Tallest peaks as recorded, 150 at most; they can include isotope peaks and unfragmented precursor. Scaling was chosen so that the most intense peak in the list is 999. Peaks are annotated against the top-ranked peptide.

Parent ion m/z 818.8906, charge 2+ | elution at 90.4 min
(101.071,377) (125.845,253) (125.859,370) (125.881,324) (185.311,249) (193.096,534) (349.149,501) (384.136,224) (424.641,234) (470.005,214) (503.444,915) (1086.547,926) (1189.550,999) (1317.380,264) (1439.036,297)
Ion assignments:
y10 1086.547
y11 +C 1189.550
b3 +GYQ 349.149
a2 193.096
Imm-Q 101.071
Proposed peptide: GYQVCPVLADIECRA - 50% / another sequence or form - 50%
Precursor neutral mass: 1635.767 Da

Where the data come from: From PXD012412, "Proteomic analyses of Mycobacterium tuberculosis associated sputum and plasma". Species in the dataset: Mycobacterium tuberculosis and Homo sapiens. Proteins digested by filter-aided sample preparation (FASP) with trypsin; shotgun LC-MS/MS on an Ultimate 3000 nano-LC coupled to a Q Exactive mass spectrometer, data-dependent acquisition. Conditions of this sample: extract: FASP tryptic digest. The proteins had been digested by trypsin. The instrument in this experiment was Q Exactive; ions were fragmented by HCD.